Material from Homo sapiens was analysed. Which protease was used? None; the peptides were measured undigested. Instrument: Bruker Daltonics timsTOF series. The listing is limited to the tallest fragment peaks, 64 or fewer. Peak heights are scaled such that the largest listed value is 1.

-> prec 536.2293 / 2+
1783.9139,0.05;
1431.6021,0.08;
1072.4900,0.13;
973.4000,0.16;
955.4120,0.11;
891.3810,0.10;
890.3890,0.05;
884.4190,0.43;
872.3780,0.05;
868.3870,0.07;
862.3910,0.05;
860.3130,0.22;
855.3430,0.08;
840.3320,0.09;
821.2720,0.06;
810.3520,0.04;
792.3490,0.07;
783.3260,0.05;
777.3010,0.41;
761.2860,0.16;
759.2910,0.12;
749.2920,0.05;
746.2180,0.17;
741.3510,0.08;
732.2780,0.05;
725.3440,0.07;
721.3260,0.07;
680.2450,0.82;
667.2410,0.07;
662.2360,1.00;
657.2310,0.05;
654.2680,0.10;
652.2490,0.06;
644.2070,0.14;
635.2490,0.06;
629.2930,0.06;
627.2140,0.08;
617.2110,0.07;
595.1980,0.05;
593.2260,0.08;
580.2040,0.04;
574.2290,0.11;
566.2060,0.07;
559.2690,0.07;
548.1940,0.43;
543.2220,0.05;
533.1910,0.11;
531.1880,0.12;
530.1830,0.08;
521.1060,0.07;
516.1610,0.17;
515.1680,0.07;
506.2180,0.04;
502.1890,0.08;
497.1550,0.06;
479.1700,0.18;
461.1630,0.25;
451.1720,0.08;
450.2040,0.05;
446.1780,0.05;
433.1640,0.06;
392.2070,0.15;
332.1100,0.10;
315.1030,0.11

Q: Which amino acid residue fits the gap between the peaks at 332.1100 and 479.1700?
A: Taking the difference yields 147.0600, in agreement with phenylalanine (F), residue mass 147.0684.

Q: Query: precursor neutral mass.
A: 1070.444 Da. Working: subtract the proton mass 1.00728 from the m/z, then multiply by 2.

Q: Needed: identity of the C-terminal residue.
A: Tyrosine, i.e. Y.

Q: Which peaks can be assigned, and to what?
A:
  392.21 y(3) +PLY
  332.11 b(3) +ESD
  479.17 b(4) +F
  566.21 b(5) +S
  680.25 b(6) +N
  777.30 b(7) +P
  890.39 b(8) +L
  461.16 b(4)-H2O
  548.19 b(5)-H2O
  662.24 b(6)-H2O
  759.29 b(7)-H2O
  872.38 b(8)-H2O
  652.25 a(6)
  862.39 a(8)

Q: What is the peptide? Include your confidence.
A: ESDFSNPLY
Probability: 99%

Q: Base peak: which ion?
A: m/z 662.2360 is labelled b(6)-H2O, which refers to the first 6 residues (ESDFSN), charge 1+ after loss of water.

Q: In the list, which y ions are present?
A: y3.